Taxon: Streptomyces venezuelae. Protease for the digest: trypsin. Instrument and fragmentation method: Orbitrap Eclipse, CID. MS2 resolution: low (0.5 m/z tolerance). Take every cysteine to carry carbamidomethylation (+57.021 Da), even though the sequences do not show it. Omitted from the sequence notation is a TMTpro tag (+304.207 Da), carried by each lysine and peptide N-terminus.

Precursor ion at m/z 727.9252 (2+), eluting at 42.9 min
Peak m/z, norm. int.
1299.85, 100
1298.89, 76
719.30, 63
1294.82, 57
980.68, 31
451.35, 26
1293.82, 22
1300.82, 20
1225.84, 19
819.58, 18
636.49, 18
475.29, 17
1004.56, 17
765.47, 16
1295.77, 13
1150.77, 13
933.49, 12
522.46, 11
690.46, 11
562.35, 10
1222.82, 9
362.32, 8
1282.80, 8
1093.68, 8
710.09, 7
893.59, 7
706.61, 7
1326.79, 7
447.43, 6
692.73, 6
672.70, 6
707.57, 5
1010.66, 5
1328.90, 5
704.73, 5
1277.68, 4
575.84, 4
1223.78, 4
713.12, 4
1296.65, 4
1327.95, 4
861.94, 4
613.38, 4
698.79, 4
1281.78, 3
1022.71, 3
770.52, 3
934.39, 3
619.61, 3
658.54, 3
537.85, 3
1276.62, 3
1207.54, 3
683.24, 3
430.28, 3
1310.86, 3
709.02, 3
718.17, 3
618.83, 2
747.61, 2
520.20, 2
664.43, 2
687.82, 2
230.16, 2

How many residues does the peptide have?
Residue count: 8.

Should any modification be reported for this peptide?
Modifications to report: none.

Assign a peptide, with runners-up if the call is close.
GISQENAK
Confidence: 0.99

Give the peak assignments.
362.32 (b1) | 451.35 (y1) | 475.29 (b2) | 522.46 (y2) | 562.35 (b3) | 636.49 (y3) | 690.46 (b4) | 719.30 (p-H2O++) | 747.61 (y4-H2O) | 765.47 (y4) | 819.58 (b5) | 893.59 (y5) | 933.49 (b6) | 934.39 (b6 13C) | 980.68 (y6) | 1004.56 (b7) | 1093.68 (y7)

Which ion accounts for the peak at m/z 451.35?
m/z 451.35 is due to y1, that is, the last residue (K), charge 1+.

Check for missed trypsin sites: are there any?
No, none.